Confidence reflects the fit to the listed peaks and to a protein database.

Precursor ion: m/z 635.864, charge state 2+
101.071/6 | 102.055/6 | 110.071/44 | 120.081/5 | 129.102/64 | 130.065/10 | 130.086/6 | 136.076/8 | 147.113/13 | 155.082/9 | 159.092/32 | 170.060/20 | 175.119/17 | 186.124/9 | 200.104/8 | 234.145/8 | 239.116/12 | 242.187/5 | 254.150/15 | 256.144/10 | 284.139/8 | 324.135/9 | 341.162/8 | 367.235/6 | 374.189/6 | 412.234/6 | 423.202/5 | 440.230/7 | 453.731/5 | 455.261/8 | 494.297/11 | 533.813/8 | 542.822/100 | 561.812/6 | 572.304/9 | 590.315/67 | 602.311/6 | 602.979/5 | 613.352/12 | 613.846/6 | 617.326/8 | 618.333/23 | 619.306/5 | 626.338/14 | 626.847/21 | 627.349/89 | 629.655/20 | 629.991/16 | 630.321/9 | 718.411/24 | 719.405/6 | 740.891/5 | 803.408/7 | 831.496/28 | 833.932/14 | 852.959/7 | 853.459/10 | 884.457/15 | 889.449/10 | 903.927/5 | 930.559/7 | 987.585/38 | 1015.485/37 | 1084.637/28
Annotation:
147.113: y1
234.145: y2
590.315: y6
718.411: y7
831.496: y8
930.559: y9
987.585: y10
494.297: y10^2
1084.637: y11
542.822: y11^2
284.139: b2
341.162: b3
440.230: b4
129.102: y1-H2O
130.086: y1-NH3
572.304: y6-H2O
533.813: y11-H2O^2
256.144: a2
412.234: a4
627.349: p-NH3^2
155.082: int. PG
242.187: int. IK
254.150: int. PGV
367.235: int. PGVI
159.092: imm(W)
Ranked matches: {"WPGVIKPGTTSK": 0.99}
PTMs: none
Elemental formula: C59H95N15O16
Calculated mass: 1269.7081 Da
Explained intensity: 58%
Source protein: Sulfatase (Amuc_0121, B2ULS2)
Location: 376-387
Protein's organism: Akkermansia muciniphila
Measured neutral mass: 1269.713 Da
Order taken from the database: P7-T10

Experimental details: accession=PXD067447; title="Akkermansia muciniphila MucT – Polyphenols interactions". Origin (species): Akkermansia muciniphila ATCC BAA-835. Experimental condition: strain: MucT (ATCC BAA-835); material: cells; medium: basal medium; treatment: vehicle control; time: 21 h. Digested with trypsin. Note that the data were acquired on Orbitrap Exploris 480 with HCD fragmentation.